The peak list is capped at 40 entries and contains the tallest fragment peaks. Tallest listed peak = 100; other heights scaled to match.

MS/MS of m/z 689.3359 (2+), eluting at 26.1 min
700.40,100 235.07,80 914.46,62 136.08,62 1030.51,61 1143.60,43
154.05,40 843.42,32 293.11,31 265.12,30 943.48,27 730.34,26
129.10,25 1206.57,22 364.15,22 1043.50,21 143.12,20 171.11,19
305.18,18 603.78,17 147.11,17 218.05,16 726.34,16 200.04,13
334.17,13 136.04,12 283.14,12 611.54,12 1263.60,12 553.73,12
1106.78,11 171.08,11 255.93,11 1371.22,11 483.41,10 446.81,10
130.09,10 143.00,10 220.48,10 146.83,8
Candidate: SM[Oxidation]ISNEPANLSAK - confident
PTMs: oxidation on M2 | Chemical formula: C56H96N16O22S | Error: -2.4 ppm | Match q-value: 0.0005 | Precursor neutral mass: 1376.657 Da
Peaks accounted for: y1-18 129.10; y1-17 130.09; y1 147.11; b2-64 171.08; b2 235.07; internal PAN 283.14; y3 305.18; y7 700.40; y9 943.48; y10 1030.51; y11 1143.60

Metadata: The biological material was derived from Flavobacterium johnsoniae UW101. Sample details: strain: UW101; extract: SDS-PAGE gel bands, trypsin digest. The digesting enzyme was trypsin. Acquired on Orbitrap Fusion Lumos.